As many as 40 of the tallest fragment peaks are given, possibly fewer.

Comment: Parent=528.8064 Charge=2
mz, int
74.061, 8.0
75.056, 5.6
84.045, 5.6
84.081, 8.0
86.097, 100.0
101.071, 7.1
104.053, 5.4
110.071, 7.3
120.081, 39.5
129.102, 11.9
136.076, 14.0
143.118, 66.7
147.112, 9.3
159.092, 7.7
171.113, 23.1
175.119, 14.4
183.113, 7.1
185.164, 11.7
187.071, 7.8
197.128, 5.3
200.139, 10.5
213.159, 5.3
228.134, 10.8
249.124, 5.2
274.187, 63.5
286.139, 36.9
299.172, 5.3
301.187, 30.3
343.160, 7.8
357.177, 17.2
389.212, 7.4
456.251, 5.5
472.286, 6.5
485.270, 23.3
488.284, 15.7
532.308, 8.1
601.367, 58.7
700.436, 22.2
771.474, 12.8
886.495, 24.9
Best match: GIDAVLVDVR 99%
PTMs: none
Chemical formula: C46H81N13O15
Monoisotopic mass: 1055.5975 Da
Mass error: +0.7 ppm
Order not shown by the fragments: G1-I2
Fragment matches: [(86.097, "imm L/I"), (143.118, "a2"), (171.113, "b2"), (175.119, "y1"), (185.164, "VL-CO internal"), (187.071, "DA internal"), (213.159, "VL internal"), (274.187, "y2"), (286.139, "b3"), (301.187, "y5^2"), (357.177, "b4"), (389.212, "y3"), (488.284, "y4"), (601.367, "y5"), (700.436, "y6"), (771.474, "y7"), (886.495, "y8")]

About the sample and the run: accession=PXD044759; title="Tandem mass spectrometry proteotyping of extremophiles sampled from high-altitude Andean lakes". Cells grown in liquid culture; proteins loaded on SP3 beads, reduced, alkylated and trypsin-digested; peptides analysed by shotgun LC-MS/MS on a Q Exactive HF. Sample conditions: organism: unclassified Chromatiaceae bacterium; strain: isolate SS13; material: cells. Protein digestion was performed with trypsin. Instrument | Q Exactive HF.